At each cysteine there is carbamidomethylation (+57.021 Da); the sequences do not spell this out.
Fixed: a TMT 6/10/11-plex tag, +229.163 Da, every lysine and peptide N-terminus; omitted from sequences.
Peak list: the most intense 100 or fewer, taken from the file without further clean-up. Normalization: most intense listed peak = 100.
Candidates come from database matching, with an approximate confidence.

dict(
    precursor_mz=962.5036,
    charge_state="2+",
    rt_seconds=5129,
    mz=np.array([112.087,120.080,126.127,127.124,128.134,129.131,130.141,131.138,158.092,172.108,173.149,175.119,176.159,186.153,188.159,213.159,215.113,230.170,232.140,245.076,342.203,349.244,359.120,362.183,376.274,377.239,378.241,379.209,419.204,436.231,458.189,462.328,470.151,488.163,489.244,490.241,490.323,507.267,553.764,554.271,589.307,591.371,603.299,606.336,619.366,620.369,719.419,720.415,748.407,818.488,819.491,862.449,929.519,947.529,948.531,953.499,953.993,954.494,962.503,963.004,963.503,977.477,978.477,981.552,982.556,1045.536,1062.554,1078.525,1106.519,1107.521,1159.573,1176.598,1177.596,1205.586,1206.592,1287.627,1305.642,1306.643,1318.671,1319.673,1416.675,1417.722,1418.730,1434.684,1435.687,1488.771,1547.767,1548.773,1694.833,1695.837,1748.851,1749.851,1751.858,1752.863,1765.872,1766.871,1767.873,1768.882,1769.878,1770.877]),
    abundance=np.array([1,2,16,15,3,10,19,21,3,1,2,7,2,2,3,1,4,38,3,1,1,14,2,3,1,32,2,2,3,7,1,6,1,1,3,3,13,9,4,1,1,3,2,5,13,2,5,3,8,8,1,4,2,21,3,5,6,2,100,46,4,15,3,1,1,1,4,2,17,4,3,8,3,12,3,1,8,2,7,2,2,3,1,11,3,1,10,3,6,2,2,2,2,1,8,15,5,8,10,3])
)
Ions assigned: 112.087 immonium R-NH3; 120.080 immonium F; 126.127 reporter; 127.124 reporter; 128.134 reporter; 129.131 reporter; 130.141 reporter; 131.138 reporter; 158.092 y1-NH3; 175.119 y1; 213.159 internal VL; 215.113 y2-NH3; 230.170 cleaved tag; 232.140 y2; 245.076 internal DE; 342.203 internal EVL; 349.244 a1; 359.120 internal END; 362.183 y3-NH3; 377.239 b1; 378.241 b1 M+1; 379.209 y3; 419.204 y4-NH3; 436.231 y4; 458.189 internal NDEV; 462.328 a2; 488.163 internal EEND; 490.241 y5-NH3; 490.323 b2; 507.267 y5; 589.307 y6-NH3; 591.371 a3; 606.336 y6; 619.366 b3; 620.369 b3 M+1; 719.419 y7; 720.415 a4; 748.407 b4; 818.488 y8; 819.491 y8 M+1; 862.449 b5; 929.519 y9-H2O; 947.529 y9; 948.531 y9 M+1; 953.499 parent-H2O++; 953.993 parent-NH3++; 954.494 parent-NH3++ M+1; 962.503 parent++; 963.004 parent++ M+1; 963.503 parent++ M+2; 977.477 b6; 978.477 b6 M+1; 1045.536 y10-NH3; 1062.554 y10; 1078.525 a7; 1106.519 b7; 1107.521 b7 M+1; 1159.573 y11-NH3; 1176.598 y11; 1177.596 a8; 1205.586 b8; 1206.592 b8 M+1; 1287.627 y12-H2O; 1305.642 y12; 1306.643 y12 M+1; 1318.671 b9; 1319.673 b9 M+1; 1416.675 y13-H2O; 1434.684 y13; 1435.687 y13 M+1; 1488.771 b11; 1547.767 y14; 1548.773 y14 M+1
ID: FIEENDEVLVAGFGR - 0.99
Molecular formula: C84[13C]4H135N20[15N]O27 | Cleavages seen: 14 of 14 | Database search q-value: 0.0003 | Termini: one end was not made by the enzyme

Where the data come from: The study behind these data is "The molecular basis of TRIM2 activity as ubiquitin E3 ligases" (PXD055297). The study's record names Homo sapiens and Mus musculus. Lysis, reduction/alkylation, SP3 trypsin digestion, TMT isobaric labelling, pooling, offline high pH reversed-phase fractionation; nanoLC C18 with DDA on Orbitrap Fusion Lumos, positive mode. The sample: method: TMT isobaric labelling, high pH reversed-phase fractionation, nanoLC-MS/MS DDA; fraction: fraction 10. The digestion used trypsin. The data were collected using HCD fragmentation.